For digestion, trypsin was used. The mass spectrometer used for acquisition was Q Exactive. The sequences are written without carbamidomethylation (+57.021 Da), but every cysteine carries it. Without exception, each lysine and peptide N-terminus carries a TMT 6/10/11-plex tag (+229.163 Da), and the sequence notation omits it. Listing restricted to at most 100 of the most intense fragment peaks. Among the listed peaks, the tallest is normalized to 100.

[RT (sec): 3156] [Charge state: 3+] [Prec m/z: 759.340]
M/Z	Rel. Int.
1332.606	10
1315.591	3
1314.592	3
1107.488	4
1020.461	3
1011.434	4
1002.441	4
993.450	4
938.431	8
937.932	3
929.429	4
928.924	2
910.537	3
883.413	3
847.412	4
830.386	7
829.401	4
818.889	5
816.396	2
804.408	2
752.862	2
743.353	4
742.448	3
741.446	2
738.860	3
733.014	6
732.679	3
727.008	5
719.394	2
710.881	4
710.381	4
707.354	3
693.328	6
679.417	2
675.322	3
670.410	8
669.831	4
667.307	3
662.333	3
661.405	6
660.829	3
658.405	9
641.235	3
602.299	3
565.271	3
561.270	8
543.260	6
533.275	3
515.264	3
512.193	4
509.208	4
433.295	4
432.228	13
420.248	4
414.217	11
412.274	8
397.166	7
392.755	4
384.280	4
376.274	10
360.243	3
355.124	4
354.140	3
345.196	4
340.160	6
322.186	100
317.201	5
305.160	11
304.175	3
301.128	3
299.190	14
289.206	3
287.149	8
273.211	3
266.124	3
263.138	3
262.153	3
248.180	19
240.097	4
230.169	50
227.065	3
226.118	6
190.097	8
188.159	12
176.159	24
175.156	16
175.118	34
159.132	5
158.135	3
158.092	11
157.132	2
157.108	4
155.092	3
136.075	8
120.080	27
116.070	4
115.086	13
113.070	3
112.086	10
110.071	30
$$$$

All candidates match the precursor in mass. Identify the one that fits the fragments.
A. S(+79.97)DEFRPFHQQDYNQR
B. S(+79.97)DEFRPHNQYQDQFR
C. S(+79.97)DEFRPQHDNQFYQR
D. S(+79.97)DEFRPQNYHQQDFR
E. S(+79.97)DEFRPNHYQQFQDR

D
Matches (b and y ions) = 5 for A, 8 for B, 6 for C, 11 for D and 8 for E.

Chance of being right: 0.99
Matched peaks: H immonium at 110.071, R-NH3 immonium at 112.086, F immonium at 120.080, Y immonium at 136.075, y1-H2O+ at 157.108, y1-NH3+ at 158.092, y1+ at 175.118, internal PQ at 226.118, tag ion at 230.169, internal HQ at 266.124, internal YH at 301.128, y2-H2O+ at 304.175, y2-NH3+ at 305.160, y2+ at 322.186, internal PQN at 340.160, b1+ at 397.166, b2-H3PO4+ at 414.217, internal HQQD at 509.208, b2+ at 512.193, b3-H3PO4+ at 543.260, y4+ at 565.271, b3+ at 641.235, y5-H2O+ at 675.322, y5+ at 693.328, b10-H3PO4++ at 743.353, y6+ at 830.386, b13-H3PO4++ at 928.924, b13-H3PO4++ M+1 at 929.429, y7+ at 993.450, y8+ at 1107.488, y10-H2O+ at 1314.592, y10-H2O+ M+1 at 1315.591, y10+ at 1332.606